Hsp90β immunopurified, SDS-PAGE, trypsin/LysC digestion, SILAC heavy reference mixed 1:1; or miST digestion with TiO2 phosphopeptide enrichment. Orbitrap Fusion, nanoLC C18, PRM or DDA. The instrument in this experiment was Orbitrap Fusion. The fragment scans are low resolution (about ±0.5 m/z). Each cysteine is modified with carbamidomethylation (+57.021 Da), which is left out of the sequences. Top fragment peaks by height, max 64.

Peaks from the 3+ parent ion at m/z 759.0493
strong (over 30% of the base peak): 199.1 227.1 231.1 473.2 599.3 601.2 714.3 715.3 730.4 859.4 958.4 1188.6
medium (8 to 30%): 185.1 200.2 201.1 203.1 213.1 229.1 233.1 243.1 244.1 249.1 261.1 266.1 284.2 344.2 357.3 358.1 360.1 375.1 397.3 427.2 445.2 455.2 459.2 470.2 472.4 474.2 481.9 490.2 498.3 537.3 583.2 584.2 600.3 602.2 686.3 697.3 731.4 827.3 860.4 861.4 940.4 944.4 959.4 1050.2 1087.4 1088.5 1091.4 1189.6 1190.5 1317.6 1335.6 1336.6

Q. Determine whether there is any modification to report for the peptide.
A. Yes. What should be reported: a heavy SILAC label on K19.

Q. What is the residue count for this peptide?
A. Length: 19 residues.

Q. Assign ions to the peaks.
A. y2 +EK[+8.0142] (284.2); y3 +L (397.3); y4 +T (498.3); y5 +T (599.3); y6 +M (730.4); y7 +E (859.4); y8 +V (958.4); y11 +FTE (1335.6); b2 +LI (227.1); b5 +PEM (584.2); b7 +DQ (827.3); b11 (1317.6); a2 (199.1); y9 or b9 (1087.4); y10 or b10 (1188.6); y5 isotope (600.3); y6 isotope (731.4); y7 isotope (860.4); y8 isotope (959.4); y11 isotope (1336.6)

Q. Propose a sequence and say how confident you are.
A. LIPEMDQIFTEVEMTTLEK[+8.0142], firm

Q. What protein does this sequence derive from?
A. Hypoxia up-regulated protein 1 (HYOU1, Q9Y4L1), residues 841 to 859.

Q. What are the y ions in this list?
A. y2, y3, y4, y5, y6, y7, y8 and y11.

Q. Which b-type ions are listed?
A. b2, b5, b7 and b11.